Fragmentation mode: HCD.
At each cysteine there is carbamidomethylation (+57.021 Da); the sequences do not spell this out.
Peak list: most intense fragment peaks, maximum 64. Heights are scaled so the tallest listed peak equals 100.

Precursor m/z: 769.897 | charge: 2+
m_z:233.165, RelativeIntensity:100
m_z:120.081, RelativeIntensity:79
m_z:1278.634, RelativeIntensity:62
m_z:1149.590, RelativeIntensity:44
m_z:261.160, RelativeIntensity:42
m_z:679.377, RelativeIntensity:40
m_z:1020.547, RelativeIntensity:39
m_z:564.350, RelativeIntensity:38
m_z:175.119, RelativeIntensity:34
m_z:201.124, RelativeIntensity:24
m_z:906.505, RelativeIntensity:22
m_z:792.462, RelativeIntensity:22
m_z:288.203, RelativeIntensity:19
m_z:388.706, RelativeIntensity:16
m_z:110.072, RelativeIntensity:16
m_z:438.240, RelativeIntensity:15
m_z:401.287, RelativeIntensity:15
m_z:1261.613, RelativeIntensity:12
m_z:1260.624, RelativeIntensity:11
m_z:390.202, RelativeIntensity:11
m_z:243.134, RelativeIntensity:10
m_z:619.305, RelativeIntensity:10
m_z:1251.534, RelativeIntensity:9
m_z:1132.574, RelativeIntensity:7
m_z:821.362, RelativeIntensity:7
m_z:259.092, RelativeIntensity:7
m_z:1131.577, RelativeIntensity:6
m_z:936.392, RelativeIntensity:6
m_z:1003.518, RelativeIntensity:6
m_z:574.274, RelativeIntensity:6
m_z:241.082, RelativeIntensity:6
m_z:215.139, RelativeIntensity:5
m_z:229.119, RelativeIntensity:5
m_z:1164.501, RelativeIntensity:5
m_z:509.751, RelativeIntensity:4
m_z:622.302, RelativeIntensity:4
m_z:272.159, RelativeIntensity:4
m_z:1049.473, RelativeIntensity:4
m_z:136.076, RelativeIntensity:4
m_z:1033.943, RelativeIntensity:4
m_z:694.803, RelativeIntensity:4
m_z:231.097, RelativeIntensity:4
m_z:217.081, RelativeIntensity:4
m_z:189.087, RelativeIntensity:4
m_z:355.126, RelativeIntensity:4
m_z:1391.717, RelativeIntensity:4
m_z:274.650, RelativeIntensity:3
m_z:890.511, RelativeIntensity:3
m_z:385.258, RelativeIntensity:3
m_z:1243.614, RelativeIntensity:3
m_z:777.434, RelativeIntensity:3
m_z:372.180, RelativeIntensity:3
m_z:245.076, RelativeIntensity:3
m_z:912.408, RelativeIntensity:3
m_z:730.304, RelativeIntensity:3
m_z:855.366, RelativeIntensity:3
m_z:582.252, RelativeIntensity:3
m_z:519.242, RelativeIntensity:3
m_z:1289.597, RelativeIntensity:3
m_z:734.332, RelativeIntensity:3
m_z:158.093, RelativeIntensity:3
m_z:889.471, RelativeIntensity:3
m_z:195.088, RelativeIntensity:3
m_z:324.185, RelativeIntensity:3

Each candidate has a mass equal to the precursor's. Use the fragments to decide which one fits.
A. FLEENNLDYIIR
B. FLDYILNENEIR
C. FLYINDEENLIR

Answer: A
Series b and y, matched ions: 14 for A, 5 for B and 6 for C.

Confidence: confident
Peaks accounted for:
120.081  imm. F
136.076  imm. Y
158.093  y1-NH3
175.119  y1
201.124  int. LD-CO
215.139  int. LE-CO
229.119  int. LD
231.097  int. EE-CO
233.165  a2
241.082  int. EE-H2O
243.134  int. LE
259.092  int. EE
261.160  b2
288.203  y2
390.202  b3
401.287  y3
519.242  b4
564.350  y4
679.377  y5
730.304  b6-NH3
792.462  y6
889.471  y7-NH3
906.505  y7
1003.518  y8-NH3
1020.547  y8
1131.577  y9-H2O
1132.574  y9-NH3
1149.590  y9
1260.624  y10-H2O
1261.613  y10-NH3
1278.634  y10
1391.717  y11